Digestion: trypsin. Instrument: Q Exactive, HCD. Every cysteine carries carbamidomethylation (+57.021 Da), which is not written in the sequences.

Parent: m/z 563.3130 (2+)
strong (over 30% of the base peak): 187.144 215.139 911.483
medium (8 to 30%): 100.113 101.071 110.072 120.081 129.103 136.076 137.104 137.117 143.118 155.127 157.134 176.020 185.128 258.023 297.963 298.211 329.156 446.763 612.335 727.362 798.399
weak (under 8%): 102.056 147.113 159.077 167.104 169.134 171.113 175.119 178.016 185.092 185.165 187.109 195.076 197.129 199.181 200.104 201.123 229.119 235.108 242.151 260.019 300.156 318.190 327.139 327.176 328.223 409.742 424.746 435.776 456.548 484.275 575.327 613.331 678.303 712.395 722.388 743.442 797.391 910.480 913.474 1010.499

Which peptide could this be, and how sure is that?
  TLLADQGEIR[Label:13C(6)15N(4)] (0.99)

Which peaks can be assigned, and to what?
{"immonium Q": 101.071, "immonium E": 102.056, "y1": 185.128, "a2": 187.144, "b2-H2O": 197.129, "b2": 215.139, "y2": 298.211, "int LAD": 300.156, "b3": 328.223, "y4": 484.275, "y5": 612.335, "y6": 727.362, "y7": 798.399, "y8": 911.483}

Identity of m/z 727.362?
The identity of the m/z 727.362 peak is y6: the last 6 residues (DQGEIR), charge 1+.

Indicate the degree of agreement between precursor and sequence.
Theoretical m/z = 563.3105, thus error = +4.4 ppm.

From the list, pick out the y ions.
y1, y2, y4, y5, y6, y7 and y8.

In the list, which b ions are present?
b2 and b3.